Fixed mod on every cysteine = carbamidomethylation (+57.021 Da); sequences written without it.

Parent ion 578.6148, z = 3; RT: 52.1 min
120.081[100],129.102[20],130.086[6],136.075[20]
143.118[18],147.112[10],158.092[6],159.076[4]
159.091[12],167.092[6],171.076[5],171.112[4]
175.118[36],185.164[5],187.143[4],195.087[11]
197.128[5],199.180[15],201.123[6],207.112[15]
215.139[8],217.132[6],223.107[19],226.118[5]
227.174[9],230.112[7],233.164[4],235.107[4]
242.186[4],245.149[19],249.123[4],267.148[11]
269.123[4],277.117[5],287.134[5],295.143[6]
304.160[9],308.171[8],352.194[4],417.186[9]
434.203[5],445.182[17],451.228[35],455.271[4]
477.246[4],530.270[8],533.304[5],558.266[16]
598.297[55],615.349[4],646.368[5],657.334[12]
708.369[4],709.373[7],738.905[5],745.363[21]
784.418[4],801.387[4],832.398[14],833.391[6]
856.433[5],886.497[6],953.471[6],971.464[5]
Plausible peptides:
- SYGHIVSGTSFFFER	0.99
Formula: C81H112N20O23
Monoisotopic mass: 1732.8209 Da
Matched intensity: 66%
Protein match: Pyruvate kinase (PK4, Q2TSW7)
Protein's organism: Phaeodactylum tricornutum
Neutral mass: 1732.823 Da
What each peak is: imm(F) at 120.081, imm(Y) at 136.075, y_1-NH3 at 158.092, int GT at 159.076, int GH-CO at 167.092, y_1 at 175.118, int GH at 195.087, int SF-CO at 207.112, a_2 at 223.107, y_3²⁺ at 226.118, int SF at 235.107, int FE-CO at 249.123, int FF-CO at 267.148, int FE at 277.117, y_2-NH3 at 287.134, int FF at 295.143, y_2 at 304.160, int GHI at 308.171, a_4 at 417.186, y_3-NH3 at 434.203, b_4 at 445.182, y_3 at 451.228, a_5 at 530.270, b_5 at 558.266, y_4 at 598.297, b_6 at 657.334, y_5 at 745.363, b_8 at 801.387, y_6 at 832.398, b_10-H2O at 971.464

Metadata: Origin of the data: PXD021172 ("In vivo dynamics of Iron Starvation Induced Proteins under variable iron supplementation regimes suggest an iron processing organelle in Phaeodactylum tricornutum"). The sample under study is from Phaeodactylum tricornutum. Cells grown in Mf medium, then 3 days iron-deficient ± 1 µM Ga(III)-DFCH; sonication with digitonin, acetone precipitation, trypsin digestion, ZipTip desalting; nanoLC C18 50 cm, 2 h gradient, Q Exactive Plus, HCD Top20 DDA. The peptides result from digestion with trypsin. Note that the instrument was Q Exactive Plus.